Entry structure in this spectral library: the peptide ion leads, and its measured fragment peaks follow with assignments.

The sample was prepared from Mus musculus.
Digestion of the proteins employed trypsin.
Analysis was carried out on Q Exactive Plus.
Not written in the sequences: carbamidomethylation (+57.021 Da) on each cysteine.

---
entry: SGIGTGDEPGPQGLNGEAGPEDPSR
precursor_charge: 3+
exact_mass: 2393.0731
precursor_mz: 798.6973
mz: [175.119,186.087,187.071,203.121,226.118,231.115,249.159,251.149,267.114,277.154,282.144,283.140,350.665,359.204,379.175,380.190,395.227,408.194,416.212,422.207,474.231,509.239,524.271,580.272,652.324,664.340,670.854,695.299,696.312,699.294,700.326,710.363,710.864,717.301,719.377,757.348,762.360,782.332,784.325,786.426,789.402,795.434,828.381,831.390,839.388,871.366,881.397,882.404,914.484,957.420,1012.442,1013.446,1043.525,1128.488,1135.497,1153.500,1156.606,1176.509,1243.643,1263.635,1288.594,1290.570,1298.602,1340.693]
intensity: [1335,264,223,698,227,249,3765,255,210,3821,315,292,793,3833,261,335,209,923,209,211,743,296,522,721,281,285,1119,316,281,722,1534,612,696,218,10000,2678,222,2849,274,2146,239,586,1986,335,822,207,1816,1868,732,242,2546,2981,698,909,214,334,223,525,546,315,532,252,264,1772]
assignment: ["y1",null,null,null,"internal AGP",null,null,null,null,null,null,"internal GPQ","y6 2+","y3","y7 2+","internal PGPQ",null,null,"b5",null,"y4",null,null,null,null,null,null,null,null,"b8-H2O","y6",null,null,"b8",null,"y7","y15 2+",null,null,null,null,null,"y8",null,"y17 2+","b10",null,null,null,"y9",null,null,null,"y11","b13-H2O","b13",null,null,null,null,null,null,"y13",null]
How sure: 0.99

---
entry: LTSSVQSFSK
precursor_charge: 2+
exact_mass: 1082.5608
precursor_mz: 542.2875
mz: [84.045,84.081,86.097,88.040,101.071,102.055,104.017,104.053,110.071,120.081,125.107,129.102,130.086,136.075,141.102,142.122,147.112,152.107,169.133,171.076,175.119,183.113,187.071,187.144,197.128,201.123,215.138,228.134,229.118,233.127,234.145,249.090,249.123,256.128,277.084,277.118,284.159,294.181,345.213,381.213,402.198,403.705,426.212,467.732,468.243,471.218,477.222,524.271,546.290,578.291,579.277,596.302,612.366,695.369,709.350,782.403,806.403,851.422,863.335,869.434,900.386,964.375,970.485,980.457]
intensity: [641,1804,10000,726,719,632,379,661,858,2861,684,2761,582,950,349,2352,1660,1276,871,303,627,331,449,4541,1472,4001,2216,404,667,415,700,378,1869,425,674,502,489,804,508,850,318,779,372,678,2058,306,362,376,558,426,883,1600,603,858,521,1381,1032,461,355,4885,420,448,1403,310]
assignment: ["imm(Q-NH3)","imm(K-NH3)","imm(L/I)",null,"imm(Q)",null,null,null,null,"imm(F)",null,"y1-H2O","y1-NH3",null,null,null,"y1",null,null,null,null,null,null,"a2","b2-H2O",null,"b2","internal VQ",null,null,"y2",null,null,null,null,null,"b3-H2O",null,null,"y3","internal SSVQ",null,"y8-H2O 2+",null,"y4",null,null,null,null,"y5-H2O","y5-NH3","y5",null,"y6",null,"y7",null,"y8-H2O",null,"y8",null,null,"y9",null]
How sure: 0.99

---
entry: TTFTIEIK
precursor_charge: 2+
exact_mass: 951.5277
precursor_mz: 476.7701
mz: [133.085,136.075,147.112,157.097,159.091,167.081,169.085,170.059,175.107,175.119,176.107,185.092,185.164,186.123,187.144,195.075,199.180,201.123,203.102,204.134,213.159,215.138,219.149,221.128,233.164,249.123,259.074,259.139,260.197,263.139,275.171,305.145,310.691,337.163,344.188,367.232,371.229,374.240,389.240,395.206,417.244,419.552,419.886,441.210,445.751,459.221,460.214,473.237,487.323,491.245,502.321,574.278,600.409,603.371,626.856,637.271,676.337,692.373,693.300,706.329,732.431,750.438,851.483,907.594]
intensity: [940,663,2561,2845,700,1104,1902,649,4545,1062,1013,854,907,409,920,2159,766,1041,2754,1645,889,718,808,1648,402,1044,381,635,2917,3354,2857,645,709,1004,1081,697,1111,2183,804,812,769,735,404,381,2293,557,980,386,1894,1550,1470,765,1215,4484,1037,654,689,760,395,485,669,10000,1093,637]
assignment: [null,null,"y1",null,null,null,null,null,"a2",null,null,"b2-H2O",null,null,null,null,null,null,"b2",null,null,null,null,null,null,null,null,null,"y2",null,null,null,null,null,null,null,"y3-H2O",null,"y3",null,"y7-H2O 2+",null,null,null,null,null,null,null,null,"internal FTIE","y4",null,null,"y5",null,null,null,null,null,null,"y6-H2O","y6","y7",null]
How sure: 0.99